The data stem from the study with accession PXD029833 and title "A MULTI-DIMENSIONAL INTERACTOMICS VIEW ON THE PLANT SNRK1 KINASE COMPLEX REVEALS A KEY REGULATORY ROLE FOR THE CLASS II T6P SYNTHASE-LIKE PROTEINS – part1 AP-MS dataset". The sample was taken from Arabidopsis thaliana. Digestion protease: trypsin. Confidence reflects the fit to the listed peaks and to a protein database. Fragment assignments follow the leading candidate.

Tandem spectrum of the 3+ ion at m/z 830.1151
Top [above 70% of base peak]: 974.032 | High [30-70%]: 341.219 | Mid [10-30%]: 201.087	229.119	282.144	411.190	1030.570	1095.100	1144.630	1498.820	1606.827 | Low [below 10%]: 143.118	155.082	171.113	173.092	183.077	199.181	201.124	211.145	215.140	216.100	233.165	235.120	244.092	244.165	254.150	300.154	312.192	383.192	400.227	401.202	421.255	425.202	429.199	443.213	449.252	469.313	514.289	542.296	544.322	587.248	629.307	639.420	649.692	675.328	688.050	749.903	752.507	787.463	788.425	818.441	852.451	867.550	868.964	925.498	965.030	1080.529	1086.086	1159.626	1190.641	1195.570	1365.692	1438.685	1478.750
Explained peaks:
m/z 244.165: y2
m/z 341.219: y3
m/z 171.113: y3^2
m/z 469.313: y4
m/z 639.420: y6
m/z 752.507: y7
m/z 1159.626: y10
m/z 1498.820: y13
m/z 749.903: y13^2
m/z 818.441: y14^2
m/z 868.964: y15^2
m/z 925.498: y16^2
m/z 974.032: y17^2
m/z 1030.570: y18^2
m/z 1095.100: y19^2
m/z 1144.630: y20^2
m/z 201.087: b2
m/z 300.154: b3
m/z 429.199: b4
m/z 965.030: y17-H2O^2
m/z 1086.086: y19-H2O^2
m/z 183.077: b2-H2O
m/z 282.144: b3-H2O
m/z 411.190: b4-H2O
m/z 173.092: a2
m/z 401.202: a4
m/z 201.124: internal VE-CO
m/z 211.145: internal LP
m/z 215.140: internal LT
m/z 229.119: internal VE
m/z 235.120: internal HP
m/z 312.192: internal PLT
m/z 449.252: internal PLTH
Candidate peptides:
  EAVELPLTHPELYEDIGIKPPK - high
Chemical formula: C115H182N26O35
Theoretical neutral mass: 2487.3261 Da
Precursor mass error: -1.1 ppm
Explained intensity: 81%
Bonds covered: 14 of 21
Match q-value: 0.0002
Observed mass: 2487.323 Da